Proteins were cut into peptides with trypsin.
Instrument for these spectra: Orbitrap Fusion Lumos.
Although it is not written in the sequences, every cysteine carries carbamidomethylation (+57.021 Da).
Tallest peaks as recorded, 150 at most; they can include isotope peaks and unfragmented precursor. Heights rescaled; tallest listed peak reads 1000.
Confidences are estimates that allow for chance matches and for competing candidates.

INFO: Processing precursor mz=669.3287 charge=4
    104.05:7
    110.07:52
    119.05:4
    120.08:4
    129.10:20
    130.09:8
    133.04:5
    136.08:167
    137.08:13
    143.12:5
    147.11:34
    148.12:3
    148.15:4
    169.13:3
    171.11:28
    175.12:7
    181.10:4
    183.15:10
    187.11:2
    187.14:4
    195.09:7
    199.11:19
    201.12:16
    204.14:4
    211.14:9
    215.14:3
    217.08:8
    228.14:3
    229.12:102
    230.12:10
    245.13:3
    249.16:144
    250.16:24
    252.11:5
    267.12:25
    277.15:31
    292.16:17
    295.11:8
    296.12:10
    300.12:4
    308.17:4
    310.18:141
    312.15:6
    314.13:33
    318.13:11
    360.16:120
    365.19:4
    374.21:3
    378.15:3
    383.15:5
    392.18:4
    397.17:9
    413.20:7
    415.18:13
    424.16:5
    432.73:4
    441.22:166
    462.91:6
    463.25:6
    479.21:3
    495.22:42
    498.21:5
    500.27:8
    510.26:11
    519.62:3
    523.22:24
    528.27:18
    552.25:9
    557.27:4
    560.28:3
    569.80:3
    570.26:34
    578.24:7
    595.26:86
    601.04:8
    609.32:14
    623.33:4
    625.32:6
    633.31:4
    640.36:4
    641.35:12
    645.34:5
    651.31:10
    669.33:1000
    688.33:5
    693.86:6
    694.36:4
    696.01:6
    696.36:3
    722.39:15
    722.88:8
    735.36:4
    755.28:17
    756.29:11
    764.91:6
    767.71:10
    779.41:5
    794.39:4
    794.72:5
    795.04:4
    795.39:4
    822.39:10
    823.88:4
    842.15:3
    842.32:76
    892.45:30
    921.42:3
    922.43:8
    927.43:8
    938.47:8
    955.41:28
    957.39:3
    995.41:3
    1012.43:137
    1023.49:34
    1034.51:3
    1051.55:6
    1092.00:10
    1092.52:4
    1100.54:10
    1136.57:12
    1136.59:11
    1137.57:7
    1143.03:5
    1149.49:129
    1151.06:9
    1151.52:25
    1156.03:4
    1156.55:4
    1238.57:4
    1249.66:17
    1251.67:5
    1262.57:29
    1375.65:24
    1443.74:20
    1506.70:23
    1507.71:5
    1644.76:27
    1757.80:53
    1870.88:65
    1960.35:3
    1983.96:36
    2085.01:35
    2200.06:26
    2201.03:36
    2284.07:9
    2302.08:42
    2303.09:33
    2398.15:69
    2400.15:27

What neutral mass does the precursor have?
In daltons, 2673.286, from (m/z − 1.00728) × 4.

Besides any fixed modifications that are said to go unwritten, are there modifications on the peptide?
None.

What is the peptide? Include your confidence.
YLPTDTLLNHMLIHGLSCPYCR (0.99)

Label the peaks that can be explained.
104.05 [imm(M)] | 110.07 [imm(H)] | 133.04 [imm(C(cam))] | 136.08 [imm(Y)] | 137.08 [imm(Y) 13C] | 143.12 [internal GL-CO] | 171.11 [internal GL] | 175.12 [y1] | 181.10 [internal PT-H2O] | 183.15 [internal LP-CO] | 187.14 [internal TL-CO] | 195.09 [internal HG] | 199.11 [internal PT] | 201.12 [internal LS] | 211.14 [internal LP] | 215.14 [internal TL] | 217.08 [internal TD] | 228.14 [internal LN] | 245.13 [internal ML] | 249.16 [a2] | 250.16 [a2 13C] | 252.11 [internal NH] | 277.15 [b2] | 296.12 [internal PTD-H2O] | 308.17 [internal IHG] | 314.13 [internal PTD] | 318.13 [y2-NH3] | 365.19 [internal LNH] | 374.21 [b3] | 378.15 [y5²⁺] | 383.15 [internal NHM] | 415.18 [internal PTDT] | 498.21 [y3] | 528.27 [internal PTDTL] | 578.24 [y4-NH3] | 595.26 [y4] | 641.35 [internal PTDTLL] | 669.33 [parent⁴⁺] | 688.33 [y11²⁺] | 767.71 [y19³⁺] | 822.39 [y13²⁺] | 842.32 [y6] | 927.43 [y15-NH3²⁺] | 955.41 [y7] | 995.41 [y8-NH3] | 1012.43 [y8] | 1034.51 [y17-NH3²⁺] | 1092.00 [y18-NH3²⁺] | 1100.54 [y18²⁺] | 1149.49 [y9] | 1151.06 [y19²⁺] | 1262.57 [y10] | 1375.65 [y11] | 1506.70 [y12] | 1507.71 [y12 13C] | 1757.80 [y14] | 1870.88 [y15] | 1983.96 [y16] | 2085.01 [y17] | 2200.06 [y18] | 2284.07 [y19-NH3] | 2398.15 [y20]

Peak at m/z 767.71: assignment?
m/z 767.71 is labelled y19³⁺, which refers to the last 19 residues (TDTLLNHMLIHGLSCPYCR), charge 3+.

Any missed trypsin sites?
None present.